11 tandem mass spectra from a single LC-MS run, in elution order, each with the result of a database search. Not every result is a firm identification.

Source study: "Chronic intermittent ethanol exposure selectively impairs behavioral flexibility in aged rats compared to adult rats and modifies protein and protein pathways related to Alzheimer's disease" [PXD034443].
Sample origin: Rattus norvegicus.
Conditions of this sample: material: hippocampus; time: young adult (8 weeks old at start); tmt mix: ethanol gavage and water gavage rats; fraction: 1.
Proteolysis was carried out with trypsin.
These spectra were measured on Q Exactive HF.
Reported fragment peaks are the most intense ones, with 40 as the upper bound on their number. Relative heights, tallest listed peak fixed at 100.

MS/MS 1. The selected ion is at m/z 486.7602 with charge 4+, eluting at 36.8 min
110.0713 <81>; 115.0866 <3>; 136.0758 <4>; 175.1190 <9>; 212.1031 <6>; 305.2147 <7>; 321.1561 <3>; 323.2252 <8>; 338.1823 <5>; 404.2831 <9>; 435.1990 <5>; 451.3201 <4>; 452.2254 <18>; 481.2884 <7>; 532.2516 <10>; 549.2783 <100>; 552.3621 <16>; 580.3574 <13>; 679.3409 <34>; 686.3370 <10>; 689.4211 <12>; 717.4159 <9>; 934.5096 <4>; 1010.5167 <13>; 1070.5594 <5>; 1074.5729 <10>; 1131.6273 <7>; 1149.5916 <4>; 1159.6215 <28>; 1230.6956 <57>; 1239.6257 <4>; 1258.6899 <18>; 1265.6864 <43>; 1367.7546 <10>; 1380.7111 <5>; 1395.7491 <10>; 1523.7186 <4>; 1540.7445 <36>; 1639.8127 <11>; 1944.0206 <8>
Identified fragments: 110.0713 H immonium | 136.0758 Y immonium | 175.1190 y1 | 212.1031 int(PN) | 305.2147 intact tag | 321.1561 y2-NH3 | 338.1823 y2 | 404.2831 b1 | 435.1990 y3-NH3 | 452.2254 y3 | 481.2884 int(VRPQ) | 532.2516 y4-NH3 | 549.2783 y4 | 679.3409 b3 | 686.3370 y5 | 934.5096 b5 | 1010.5167 y8 | 1131.6273 a7 | 1149.5916 y9-NH3 | 1159.6215 b7 | 1230.6956 a8 | 1258.6899 b8 | 1265.6864 y10 | 1367.7546 a9 | 1380.7111 y11 | 1395.7491 b9 | 1523.7186 y12-NH3 | 1540.7445 y12 | 1944.0206 precursor
Peptide call: (+304.21)-VC(+57.02)DVRPQVHPNYR
Probability: 0.99
Other candidates: none
Observed mass: 1943.012 Da

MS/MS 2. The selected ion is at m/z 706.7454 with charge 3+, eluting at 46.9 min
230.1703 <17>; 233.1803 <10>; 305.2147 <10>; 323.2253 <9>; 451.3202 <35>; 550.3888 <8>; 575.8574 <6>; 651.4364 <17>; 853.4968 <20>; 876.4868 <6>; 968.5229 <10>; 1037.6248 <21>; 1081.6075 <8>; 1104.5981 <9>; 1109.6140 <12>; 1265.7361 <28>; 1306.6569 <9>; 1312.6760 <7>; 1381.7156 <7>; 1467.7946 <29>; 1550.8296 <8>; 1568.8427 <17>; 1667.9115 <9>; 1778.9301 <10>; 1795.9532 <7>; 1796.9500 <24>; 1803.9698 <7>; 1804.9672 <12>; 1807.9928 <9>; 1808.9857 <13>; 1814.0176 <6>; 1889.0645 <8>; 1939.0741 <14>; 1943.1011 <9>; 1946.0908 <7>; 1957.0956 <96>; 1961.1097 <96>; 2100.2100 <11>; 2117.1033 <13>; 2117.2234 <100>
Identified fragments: 305.2147 intact tag | 451.3202 y1 | 550.3888 y2 | 575.8574 b5++ | 651.4364 y3 | 853.4968 y5 | 968.5229 y6 | 1037.6248 b4 | 1081.6075 y7 | 1265.7361 b6 | 1381.7156 y10 | 1467.7946 b8 | 1550.8296 b9-H2O | 1568.8427 b9 | 1667.9115 b10
Peptide call: (+304.21)-K(+304.21)NGEIDSDTVK(+304.21)
Probability: 0.99
Other candidates: none
Protein's organism: Rattus norvegicus
Observed mass: 2117.214 Da

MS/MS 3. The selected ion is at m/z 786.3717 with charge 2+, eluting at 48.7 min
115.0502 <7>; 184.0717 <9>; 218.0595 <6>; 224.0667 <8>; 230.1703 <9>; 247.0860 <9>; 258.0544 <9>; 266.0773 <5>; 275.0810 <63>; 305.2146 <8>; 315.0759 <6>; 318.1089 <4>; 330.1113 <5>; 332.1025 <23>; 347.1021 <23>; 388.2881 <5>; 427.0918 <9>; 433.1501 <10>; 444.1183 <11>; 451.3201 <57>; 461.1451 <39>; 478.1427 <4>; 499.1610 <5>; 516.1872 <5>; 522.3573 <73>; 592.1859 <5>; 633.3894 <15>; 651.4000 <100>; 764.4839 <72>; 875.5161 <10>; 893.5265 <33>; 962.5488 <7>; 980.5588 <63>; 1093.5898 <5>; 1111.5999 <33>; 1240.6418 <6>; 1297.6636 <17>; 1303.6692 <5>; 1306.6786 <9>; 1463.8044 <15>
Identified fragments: 218.0595 int(C(+57.02)G) | 247.0860 a2 | 258.0544 b2-NH3 | 275.0810 b2 | 305.2146 intact tag | 315.0759 b3-NH3 | 332.1025 b3 | 347.1021 int(C(+57.02)GE) | 433.1501 a4 | 444.1183 b4-NH3 | 451.3201 y1 | 461.1451 b4 | 478.1427 int(C(+57.02)GEM) | 522.3573 y2 | 592.1859 b5 | 633.3894 y3-H2O | 651.4000 y3 | 764.4839 y4 | 875.5161 y5-H2O | 893.5265 y5 | 962.5488 y6-H2O | 980.5588 y6 | 1093.5898 y7-H2O | 1111.5999 y7 | 1240.6418 y8 | 1297.6636 y9
Peptide call: NC(+57.02)GEMSEIEAK(+304.21)
Probability: 0.99
Other candidates: none
Protein's organism: Rattus norvegicus
Observed mass: 1570.729 Da

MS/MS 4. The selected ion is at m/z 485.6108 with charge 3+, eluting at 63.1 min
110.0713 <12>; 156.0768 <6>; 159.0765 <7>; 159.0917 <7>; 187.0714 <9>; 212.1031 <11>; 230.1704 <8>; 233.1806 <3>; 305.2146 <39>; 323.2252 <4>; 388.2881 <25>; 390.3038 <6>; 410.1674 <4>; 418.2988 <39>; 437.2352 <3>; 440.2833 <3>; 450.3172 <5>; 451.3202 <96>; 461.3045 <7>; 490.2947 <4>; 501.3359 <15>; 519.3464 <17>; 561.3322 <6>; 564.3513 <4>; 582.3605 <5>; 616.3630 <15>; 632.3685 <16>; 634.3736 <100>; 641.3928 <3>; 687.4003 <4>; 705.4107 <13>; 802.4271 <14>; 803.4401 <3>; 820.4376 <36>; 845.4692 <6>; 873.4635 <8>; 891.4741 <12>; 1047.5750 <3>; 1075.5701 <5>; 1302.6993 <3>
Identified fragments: none
Peptide call: unassigned
Observed mass: 1453.811 Da

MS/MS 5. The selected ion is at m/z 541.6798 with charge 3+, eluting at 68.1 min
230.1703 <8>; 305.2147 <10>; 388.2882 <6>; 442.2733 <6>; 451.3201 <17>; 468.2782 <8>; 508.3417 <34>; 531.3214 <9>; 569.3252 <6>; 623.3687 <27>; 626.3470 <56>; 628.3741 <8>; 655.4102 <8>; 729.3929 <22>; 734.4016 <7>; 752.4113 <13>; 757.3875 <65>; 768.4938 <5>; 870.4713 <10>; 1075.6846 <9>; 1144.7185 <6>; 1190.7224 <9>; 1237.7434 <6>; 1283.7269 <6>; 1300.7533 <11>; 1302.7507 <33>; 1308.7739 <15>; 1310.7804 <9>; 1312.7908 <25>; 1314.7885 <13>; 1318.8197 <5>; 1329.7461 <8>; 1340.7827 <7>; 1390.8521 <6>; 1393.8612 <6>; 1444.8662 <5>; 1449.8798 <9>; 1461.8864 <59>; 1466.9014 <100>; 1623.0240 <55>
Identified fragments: 305.2147 intact tag | 451.3201 y1 | 531.3214 b2-NH3 | 628.3741 b3-NH3 | 655.4102 y3 | 768.4938 y4 | 1075.6846 y7 | 1623.0240 precursor
Peptide call: (+304.21)-SRPPLLGFK(+304.21)
Probability: 0.80
Other candidates: none
Observed mass: 1622.018 Da

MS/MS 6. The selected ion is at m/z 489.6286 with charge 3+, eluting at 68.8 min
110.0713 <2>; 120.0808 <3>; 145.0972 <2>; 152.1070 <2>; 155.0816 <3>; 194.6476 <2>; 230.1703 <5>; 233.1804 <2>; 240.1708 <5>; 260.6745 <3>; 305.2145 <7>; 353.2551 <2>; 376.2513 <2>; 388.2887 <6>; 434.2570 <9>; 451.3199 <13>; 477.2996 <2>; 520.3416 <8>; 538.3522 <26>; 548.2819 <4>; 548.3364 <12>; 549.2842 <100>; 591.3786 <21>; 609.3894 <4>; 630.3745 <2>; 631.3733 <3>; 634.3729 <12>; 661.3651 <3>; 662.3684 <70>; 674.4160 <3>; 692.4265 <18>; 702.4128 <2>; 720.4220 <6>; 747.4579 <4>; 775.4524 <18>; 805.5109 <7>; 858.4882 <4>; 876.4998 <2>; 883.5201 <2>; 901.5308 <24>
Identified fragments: 260.6745 y2++ | 305.2145 intact tag | 434.2570 b1 | 451.3199 y1 | 520.3416 y2 | 549.2842 b2 | 591.3786 y3 | 634.3729 a3 | 662.3684 b3 | 674.4160 y4-H2O | 692.4265 y4 | 747.4579 a4 | 775.4524 b4 | 805.5109 y5 | 858.4882 b5-H2O | 876.4998 b5
Peptide call: (+304.21)-EDLLTAS(-18.01)K(+304.21)
Probability: 0.45
Other candidates: (+304.21)-EDLLT(-18.01)ASK(+304.21), 0.40
The site of the modification is ambiguous.
Protein's organism: Rattus norvegicus
Observed mass: 1465.864 Da

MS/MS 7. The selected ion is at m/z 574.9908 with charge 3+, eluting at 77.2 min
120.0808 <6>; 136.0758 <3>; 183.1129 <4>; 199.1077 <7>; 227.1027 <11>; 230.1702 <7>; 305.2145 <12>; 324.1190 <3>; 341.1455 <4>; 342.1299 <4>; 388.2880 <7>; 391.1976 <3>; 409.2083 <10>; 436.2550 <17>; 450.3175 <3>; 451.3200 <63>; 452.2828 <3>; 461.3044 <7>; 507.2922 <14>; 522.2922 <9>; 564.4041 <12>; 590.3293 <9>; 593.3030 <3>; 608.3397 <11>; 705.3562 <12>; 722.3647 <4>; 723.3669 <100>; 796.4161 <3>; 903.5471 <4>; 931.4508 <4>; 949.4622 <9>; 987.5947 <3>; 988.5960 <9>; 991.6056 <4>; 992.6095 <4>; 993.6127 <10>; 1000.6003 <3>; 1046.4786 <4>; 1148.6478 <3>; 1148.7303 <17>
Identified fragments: 199.1077 int(PE-CO) | 227.1027 int(PE) | 305.2145 intact tag | 324.1190 int(PEN(-17.03)) | 342.1299 int(DPE) | 436.2550 b1 | 451.3200 y1 | 507.2922 b2 | 564.4041 y2 | 590.3293 b3-H2O | 608.3397 b3 | 705.3562 b4-H2O | 723.3669 b4 | 903.5471 y5 | 931.4508 b6-H2O | 949.4622 b6 | 1000.6003 y6 | 1046.4786 b7
Peptide call: (+304.21)-MATDPEN(-17.03)IIK(+304.21)
Probability: 0.75
Other candidates: none
Observed mass: 1721.951 Da

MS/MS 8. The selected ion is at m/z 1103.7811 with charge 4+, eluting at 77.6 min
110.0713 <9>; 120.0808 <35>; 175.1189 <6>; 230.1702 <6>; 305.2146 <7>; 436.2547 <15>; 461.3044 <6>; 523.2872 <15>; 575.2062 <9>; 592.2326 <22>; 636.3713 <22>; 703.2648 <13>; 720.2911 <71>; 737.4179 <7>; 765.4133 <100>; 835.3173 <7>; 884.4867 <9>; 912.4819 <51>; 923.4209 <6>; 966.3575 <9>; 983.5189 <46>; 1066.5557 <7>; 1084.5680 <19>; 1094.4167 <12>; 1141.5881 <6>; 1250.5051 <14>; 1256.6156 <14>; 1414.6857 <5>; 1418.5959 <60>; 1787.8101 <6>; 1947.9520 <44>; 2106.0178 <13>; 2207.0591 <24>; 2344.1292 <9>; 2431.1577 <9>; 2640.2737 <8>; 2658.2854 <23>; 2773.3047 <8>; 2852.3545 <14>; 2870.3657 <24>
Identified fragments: 110.0713 H immonium | 120.0808 F immonium | 175.1189 y1 | 305.2146 intact tag | 436.2547 b1 | 523.2872 b2 | 575.2062 y4-NH3 | 592.2326 y4 | 636.3713 b3 | 703.2648 y5-NH3 | 720.2911 y5 | 737.4179 a4 | 765.4133 b4 | 835.3173 y6 | 884.4867 a5 | 912.4819 b5 | 966.3575 y7 | 983.5189 b6 | 1066.5557 b7-H2O | 1084.5680 b7 | 1094.4167 y8 | 1141.5881 b8 | 1250.5051 y10 | 1256.6156 b9 | 1414.6857 b11 | 1418.5959 y12 | 1947.9520 y14 | 2106.0178 y16 | 2207.0591 y17 | 2344.1292 y18 | 2431.1577 y19 | 2640.2737 y22-H2O | 2658.2854 y22 | 2773.3047 y23 | 2852.3545 y24-H2O | 2870.3657 y24
Peptide call: (+304.21)-MSLEFATGDGTQPN(+0.98)GGLSHTGTPK(+304.21)PAGVQMDQPC(+57.02)C(+57.02)R
Probability: 0.90
Other candidates: none
Protein's organism: Rattus norvegicus
Observed mass: 4411.095 Da

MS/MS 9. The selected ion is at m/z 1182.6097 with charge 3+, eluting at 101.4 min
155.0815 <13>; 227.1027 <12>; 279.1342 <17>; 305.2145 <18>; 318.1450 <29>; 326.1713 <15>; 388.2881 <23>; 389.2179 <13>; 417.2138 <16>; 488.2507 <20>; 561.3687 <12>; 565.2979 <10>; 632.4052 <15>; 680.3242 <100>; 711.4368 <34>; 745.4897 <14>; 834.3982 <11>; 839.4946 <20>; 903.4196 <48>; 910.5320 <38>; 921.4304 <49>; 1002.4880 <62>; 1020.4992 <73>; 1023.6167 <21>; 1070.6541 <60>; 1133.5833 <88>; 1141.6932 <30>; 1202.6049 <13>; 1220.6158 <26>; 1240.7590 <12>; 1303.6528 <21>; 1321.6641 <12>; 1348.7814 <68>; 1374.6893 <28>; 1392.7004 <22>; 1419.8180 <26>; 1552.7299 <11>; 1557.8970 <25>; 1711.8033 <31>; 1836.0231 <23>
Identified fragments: 155.0815 int(PG) | 227.1027 int(PE) | 279.1342 y2 | 305.2145 intact tag | 318.1450 int(PGY) | 326.1713 int(PEV) | 417.2138 int(PGYV) | 488.2507 int(PGYVA) | 561.3687 int(QK(+304.21)) | 565.2979 b2 | 632.4052 int(AQK(+304.21)) | 680.3242 b3 | 711.4368 y3 | 745.4897 int(LAQK(+304.21)) | 834.3982 b5 | 839.4946 y4 | 903.4196 b6-H2O | 910.5320 y5 | 921.4304 b6 | 1002.4880 b7-H2O | 1020.4992 b7 | 1023.6167 y6 | 1133.5833 b8 | 1202.6049 b9-H2O | 1220.6158 b9 | 1303.6528 b10-H2O | 1321.6641 b10 | 1348.7814 y9 | 1374.6893 b11-H2O | 1392.7004 b11 | 1419.8180 y10 | 1552.7299 b12 | 1836.0231 y14
Peptide call: (+304.21)-MEDPGSVLSTAC(+57.02)GTPGYVAPEVLAQK(+304.21)PY
Probability: 0.99
Other candidates: none
Protein's organism: Rattus norvegicus
Observed mass: 3544.807 Da

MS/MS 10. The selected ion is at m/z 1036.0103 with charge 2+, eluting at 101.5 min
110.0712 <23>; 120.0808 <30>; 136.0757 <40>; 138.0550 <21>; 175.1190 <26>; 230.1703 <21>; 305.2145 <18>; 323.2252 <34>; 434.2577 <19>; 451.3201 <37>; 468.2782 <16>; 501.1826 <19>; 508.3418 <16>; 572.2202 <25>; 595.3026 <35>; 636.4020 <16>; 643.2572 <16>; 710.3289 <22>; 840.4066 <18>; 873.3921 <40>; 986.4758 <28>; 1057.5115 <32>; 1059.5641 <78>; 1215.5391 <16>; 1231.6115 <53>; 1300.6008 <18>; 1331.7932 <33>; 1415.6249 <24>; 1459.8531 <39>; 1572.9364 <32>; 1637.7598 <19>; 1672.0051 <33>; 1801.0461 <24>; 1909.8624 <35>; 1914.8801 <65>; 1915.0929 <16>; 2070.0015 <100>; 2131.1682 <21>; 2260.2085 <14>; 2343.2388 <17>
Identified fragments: 120.0808 F immonium | 136.0757 Y immonium | 175.1190 y1 | 305.2145 intact tag | 434.2577 b1 | 840.4066 b4 | 1059.5641 y9 | 1231.6115 y11 | 1637.7598 y14
Peptide call: (+304.21)-EYQN(+0.98)GDGFGYLLSFR
Probability: 0.60
Other candidates: none
Observed mass: 2070.006 Da

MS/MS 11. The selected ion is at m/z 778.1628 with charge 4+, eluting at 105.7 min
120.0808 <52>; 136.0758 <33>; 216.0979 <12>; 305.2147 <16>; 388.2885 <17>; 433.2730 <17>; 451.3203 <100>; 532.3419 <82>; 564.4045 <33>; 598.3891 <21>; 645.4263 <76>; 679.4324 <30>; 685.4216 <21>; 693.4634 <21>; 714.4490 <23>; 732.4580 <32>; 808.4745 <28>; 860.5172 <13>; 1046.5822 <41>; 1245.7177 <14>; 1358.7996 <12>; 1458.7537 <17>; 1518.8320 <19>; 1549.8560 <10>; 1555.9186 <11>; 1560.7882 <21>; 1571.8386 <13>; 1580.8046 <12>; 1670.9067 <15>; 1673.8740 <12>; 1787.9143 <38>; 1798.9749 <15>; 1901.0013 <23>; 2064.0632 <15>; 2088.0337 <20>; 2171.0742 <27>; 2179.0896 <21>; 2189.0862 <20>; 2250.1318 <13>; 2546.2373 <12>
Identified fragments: none
Peptide call: unknown
Observed mass: 3108.622 Da